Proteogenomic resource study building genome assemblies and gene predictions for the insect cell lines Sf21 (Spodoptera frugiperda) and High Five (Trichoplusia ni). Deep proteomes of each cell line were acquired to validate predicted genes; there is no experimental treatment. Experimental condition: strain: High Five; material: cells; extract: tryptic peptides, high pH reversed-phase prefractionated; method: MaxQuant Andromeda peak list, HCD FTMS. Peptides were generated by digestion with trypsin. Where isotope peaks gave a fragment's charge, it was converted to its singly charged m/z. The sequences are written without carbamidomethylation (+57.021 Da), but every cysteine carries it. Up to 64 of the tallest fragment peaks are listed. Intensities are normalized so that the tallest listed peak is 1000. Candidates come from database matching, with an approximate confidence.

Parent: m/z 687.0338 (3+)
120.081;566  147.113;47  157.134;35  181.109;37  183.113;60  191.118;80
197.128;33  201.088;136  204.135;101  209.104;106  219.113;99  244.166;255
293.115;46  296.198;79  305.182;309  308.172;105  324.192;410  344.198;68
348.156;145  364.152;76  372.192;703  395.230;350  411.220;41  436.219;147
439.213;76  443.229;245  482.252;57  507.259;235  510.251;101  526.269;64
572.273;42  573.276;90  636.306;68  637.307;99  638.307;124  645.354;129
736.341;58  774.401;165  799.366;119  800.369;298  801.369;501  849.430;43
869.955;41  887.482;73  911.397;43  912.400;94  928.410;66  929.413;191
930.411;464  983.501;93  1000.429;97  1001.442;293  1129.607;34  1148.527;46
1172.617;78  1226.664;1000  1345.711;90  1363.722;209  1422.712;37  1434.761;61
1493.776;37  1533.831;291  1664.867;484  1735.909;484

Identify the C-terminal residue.
K (lysine).

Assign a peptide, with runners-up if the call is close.
  [Gln->pyro-Glu]-QVIAMVAHPELIESSNLPK 99%

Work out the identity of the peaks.
1226.664: y11
1664.867: y15
1735.909: y16
324.192: b3
395.230: b4
1533.831: y14
244.166: y2
1363.722: y12
774.401: y7
645.354: y6
209.104: AH internal
308.172: VAH internal
1345.711: y12-H2O
296.198: a3
1172.617: b11
439.213: MVAH internal
887.482: y8
526.269: b5
1434.761: y13
183.113: a2
147.113: y1
181.109: AH-CO internal
1129.607: y10